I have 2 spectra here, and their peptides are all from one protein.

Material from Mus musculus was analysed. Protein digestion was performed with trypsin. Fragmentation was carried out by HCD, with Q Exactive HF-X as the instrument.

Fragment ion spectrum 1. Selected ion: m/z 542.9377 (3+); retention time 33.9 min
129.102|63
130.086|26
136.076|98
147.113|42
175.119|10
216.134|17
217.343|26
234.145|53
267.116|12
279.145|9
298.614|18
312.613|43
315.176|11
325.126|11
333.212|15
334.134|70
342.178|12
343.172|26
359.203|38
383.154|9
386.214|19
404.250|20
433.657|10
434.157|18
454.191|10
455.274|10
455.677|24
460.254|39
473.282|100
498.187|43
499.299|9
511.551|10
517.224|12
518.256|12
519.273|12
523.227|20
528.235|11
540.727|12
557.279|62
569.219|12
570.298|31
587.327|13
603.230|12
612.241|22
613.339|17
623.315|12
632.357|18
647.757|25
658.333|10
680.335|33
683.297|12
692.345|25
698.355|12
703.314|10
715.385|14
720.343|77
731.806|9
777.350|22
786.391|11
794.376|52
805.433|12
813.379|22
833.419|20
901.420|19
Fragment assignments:
  175.119 y1
  359.203 y3
  460.254 y4
  623.315 y5
  680.335 y6
  794.376 y7
  386.214 b3
  557.279 b5
  279.145 b5 2+
  720.343 b6
  833.419 b7
  342.178 y3-NH3
  777.350 y7-NH3
  703.314 b6-NH3
  692.345 a6
  805.433 a7
  136.076 imm. Y
Putative IDs:
1. RQTNGYLNGYTPSR, 0.99

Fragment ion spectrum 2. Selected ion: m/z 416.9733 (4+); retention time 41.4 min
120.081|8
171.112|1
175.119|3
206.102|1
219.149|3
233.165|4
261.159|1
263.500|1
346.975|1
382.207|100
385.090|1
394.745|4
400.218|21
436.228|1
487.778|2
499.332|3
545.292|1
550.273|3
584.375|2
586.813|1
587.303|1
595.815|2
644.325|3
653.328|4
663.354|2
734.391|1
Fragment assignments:
  175.119 y1
  394.745 y6 2+
  263.500 y6 3+
  487.778 y8 2+
  545.292 y9 2+
  595.815 y10 2+
  653.328 y11 2+
  261.159 b2
  586.813 y10-H2O 2+
  587.303 y10-NH3 2+
  644.325 y11-H2O 2+
  233.165 a2
  120.081 imm. F
Putative IDs:
1. LFVDTDADTRLSRR, 0.99

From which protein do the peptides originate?
Uridine-cytidine kinase 2 (Uck2, Q99PM9).

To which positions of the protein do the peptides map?
LFVDTDADTRLSRR (153-166), RQTNGYLNGYTPSR (236-249).

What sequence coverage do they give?
11% of the sequence (28 out of 261 residues).